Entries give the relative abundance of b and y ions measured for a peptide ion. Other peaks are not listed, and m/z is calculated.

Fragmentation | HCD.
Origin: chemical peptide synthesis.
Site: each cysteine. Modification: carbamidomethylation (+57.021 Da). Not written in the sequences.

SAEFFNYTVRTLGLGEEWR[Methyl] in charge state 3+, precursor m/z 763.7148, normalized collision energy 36
159.076 75 b2
189.135 29 y1
288.119 42 b3
375.214 43 y2
435.187 4 b4
504.257 6 y3
615.833 6 y10^2
665.367 13 y11^2
690.321 26 y5
715.891 31 y12^2
797.423 41 y13^2
803.405 4 y6
854.444 74 y14^2
860.426 50 y7
927.979 100 y15^2
973.510 11 y8
1001.513 74 y16^2
1066.034 36 y17^2
1074.558 12 y9

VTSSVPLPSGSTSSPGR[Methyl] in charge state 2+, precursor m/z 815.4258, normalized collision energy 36
189.135 3 y1
201.123 15 b2
343.209 5 y3
375.187 6 b4
430.241 2 y4
473.733 20 y10^2
517.273 3 y5
530.275 2 y11^2
578.801 1 y12^2
618.321 4 y6
705.353 2 y7
762.374 7 y8
849.406 8 y9
946.459 45 y10
1059.543 4 y11
1156.596 100 y12
1255.664 2 y13

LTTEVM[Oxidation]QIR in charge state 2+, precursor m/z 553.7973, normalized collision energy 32
175.119 19 y1
215.139 39 b2
288.203 9 y2
331.686 12 y5^2
396.208 2 y6^2
416.262 19 y3
445.229 4 b4
446.731 14 y7^2
497.255 3 y8^2
544.298 2 b5
563.297 49 y4
662.365 68 y5
791.408 50 y6
892.456 100 y7
993.503 25 y8

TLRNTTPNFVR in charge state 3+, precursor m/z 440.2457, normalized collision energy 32
175.119 49 y1
215.139 4 b2
274.187 20 y2
293.669 4 b5^2
316.679 25 y5^2
344.193 4 b6^2
367.203 3 y6^2
371.240 1 b3
421.256 49 y3
485.283 15 b4
535.299 66 y4
586.331 34 b5
609.341 89 y10^2
632.352 100 y5
687.378 31 b6
733.399 7 y6
898.474 4 b8

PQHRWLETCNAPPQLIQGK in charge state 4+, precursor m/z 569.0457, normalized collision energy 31
147.113 12 y1
204.134 8 y2
226.119 20 b2
332.193 12 y3
363.178 2 b3
392.240 23 y7^2
409.725 3 b6^2
440.766 71 y8^2
445.277 16 y4
465.219 10 b11^3
474.246 11 b7^2
519.279 4 b4
524.770 22 b8^2
558.361 24 y5
604.785 35 b9^2
661.807 100 b10^2
686.420 8 y6
697.325 75 b11^2
705.358 3 b5
783.472 77 y7
794.378 3 b13^2
818.442 8 b6
880.525 41 y8
947.485 10 b7

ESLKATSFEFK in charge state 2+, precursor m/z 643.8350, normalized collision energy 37
147.113 64 y1
217.082 31 b2
294.181 100 y2
330.166 3 b3
423.224 14 y3
458.261 4 b4
479.256 13 y8^2
529.298 11 b5
535.798 2 y9^2
570.292 13 y4
579.314 3 y10^2
630.346 3 b6
657.324 19 y5
717.378 4 b7
758.372 30 y6
829.409 63 y7
957.504 24 y8
993.489 2 b9
1070.588 3 y9

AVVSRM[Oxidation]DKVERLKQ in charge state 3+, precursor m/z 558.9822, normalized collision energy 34
147.076 95 y1
171.113 42 b2
257.161 6 b5^2
270.181 3 b3
275.171 4 y2
386.737 7 y6^2
450.785 13 y7^2
501.774 5 b9^2
544.357 5 y4
644.346 5 b11^2
660.350 5 b6
673.399 18 y5
703.383 35 y11^2
752.917 100 y12^2
764.935 19 b13^2
772.468 23 y6
775.377 7 b7
802.451 5 y13^2
900.562 7 y7
1015.589 2 y8

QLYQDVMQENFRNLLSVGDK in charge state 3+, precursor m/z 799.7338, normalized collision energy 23
242.150 39 b2
319.161 4 y3
405.213 17 b3
505.262 9 y5
631.846 9 y11^2
696.367 17 y12^2
760.397 39 y13^2
825.917 100 y14^2
875.451 43 y15^2
932.965 96 y16^2
996.994 57 y17^2
1078.526 91 y18^2
1135.068 4 y19^2

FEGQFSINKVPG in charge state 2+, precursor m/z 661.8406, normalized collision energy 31
173.092 100 y2
272.160 2 y3
277.118 14 b2
334.140 3 b3
462.198 5 b4
609.267 3 b5
696.299 2 b6
809.383 3 b7
861.483 1 y8
923.426 2 b8
1046.563 2 y10
1051.521 5 b9
1150.589 24 b10